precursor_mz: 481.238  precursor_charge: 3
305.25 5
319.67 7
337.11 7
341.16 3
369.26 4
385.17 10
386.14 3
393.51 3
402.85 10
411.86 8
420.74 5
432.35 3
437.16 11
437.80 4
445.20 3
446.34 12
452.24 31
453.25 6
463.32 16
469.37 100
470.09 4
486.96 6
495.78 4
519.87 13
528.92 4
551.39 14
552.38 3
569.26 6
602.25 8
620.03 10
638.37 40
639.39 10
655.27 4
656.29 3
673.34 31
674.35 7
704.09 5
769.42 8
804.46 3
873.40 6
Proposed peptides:
#1 QSAVSEAMSVFTGK, near certain, 99%
Theoretical neutral mass: 1440.6919 Da
Cleavages seen: 8 of 13
Order taken from the database: Q1-V4, S5-E6, G13-K14
Labelled peaks:
305.25 → y3+
319.67 → y6++
369.26 → b4-NH3+
385.17 → y7++
402.85 → b8++
411.86 → y8-H2O++
420.74 → y8++
437.16 → b9-H2O++
446.34 → b9++
452.24 → y4+
453.25 → y4+ isotope
495.78 → b10++
519.87 → y10-H2O++
528.92 → y10++
551.39 → y5+
552.38 → y5+ isotope
602.25 → b6+
620.03 → b12++
638.37 → y6+
639.39 → y6+ isotope
673.34 → b7+
674.35 → b7+ isotope
769.42 → y7+
804.46 → b8+
873.40 → b9-H2O+

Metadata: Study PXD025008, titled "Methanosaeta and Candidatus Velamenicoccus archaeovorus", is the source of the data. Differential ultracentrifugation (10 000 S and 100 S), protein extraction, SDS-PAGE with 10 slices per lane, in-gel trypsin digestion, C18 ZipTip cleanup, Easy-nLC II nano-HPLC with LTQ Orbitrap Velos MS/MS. Recorded for this sample: run type: fraction series; organism: Methanosaeta and Candidatus Velamenicoccus archaeovorus (enrichment culture); material: cells; medium: methanogenic medium with limonene as carbon source; extract: 10 000 S pellet (10kS cells); fraction: gel slice 01. The digest was prepared with trypsin. Instrument = LTQ Orbitrap Velos; fragmentation = CID. Fragment masses are of low resolution, good to about 0.5 m/z.